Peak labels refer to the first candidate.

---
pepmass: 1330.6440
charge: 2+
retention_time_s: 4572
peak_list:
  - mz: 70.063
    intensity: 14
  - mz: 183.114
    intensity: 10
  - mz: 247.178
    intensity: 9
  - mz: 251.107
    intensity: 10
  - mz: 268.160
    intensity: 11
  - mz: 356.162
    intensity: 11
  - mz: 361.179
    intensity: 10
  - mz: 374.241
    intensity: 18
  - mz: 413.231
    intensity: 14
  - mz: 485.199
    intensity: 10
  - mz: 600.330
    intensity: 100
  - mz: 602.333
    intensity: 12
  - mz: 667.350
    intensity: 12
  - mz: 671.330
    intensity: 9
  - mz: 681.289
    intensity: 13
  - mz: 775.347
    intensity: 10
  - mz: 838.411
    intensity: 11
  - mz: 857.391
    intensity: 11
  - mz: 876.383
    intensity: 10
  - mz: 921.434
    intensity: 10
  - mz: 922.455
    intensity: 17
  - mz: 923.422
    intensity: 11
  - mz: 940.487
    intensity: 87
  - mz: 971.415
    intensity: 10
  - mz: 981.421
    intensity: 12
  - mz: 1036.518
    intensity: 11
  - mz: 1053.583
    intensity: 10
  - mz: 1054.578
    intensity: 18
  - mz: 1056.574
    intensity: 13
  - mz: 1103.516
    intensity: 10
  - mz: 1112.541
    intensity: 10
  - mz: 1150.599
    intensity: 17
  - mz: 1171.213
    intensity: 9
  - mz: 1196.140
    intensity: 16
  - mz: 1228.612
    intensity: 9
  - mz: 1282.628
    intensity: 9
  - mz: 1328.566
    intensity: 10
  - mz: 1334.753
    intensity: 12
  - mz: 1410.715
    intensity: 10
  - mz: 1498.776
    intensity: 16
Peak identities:
374.241: y3 +QVK
600.330: y5 +PE
940.487: y8 +PGW
1053.583: y9 +L
1410.715: y12 +LDE
921.434: b8
70.063: P immonium
Sequence: ITDYADELLESLDELPGWPEQVK, probability 0.90
Modifications: none | Formula: C120H182N26O42 | Calculated monoisotopic mass: 2659.2905 Da | Precursor mass error: -6.4 ppm | Explained intensity: 39% | Bond coverage: 6 of 22 | Protein: Leucine--tRNA ligase (leuS, Q88DN1)

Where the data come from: Sample origin: Pseudomonas putida KT2440. Recorded for this sample: strain: KT2440; material: cell pellet; time: 10 hours. enzyme=trypsin. The peptides were measured on 6550 iFunnel Q-TOF LC/MS.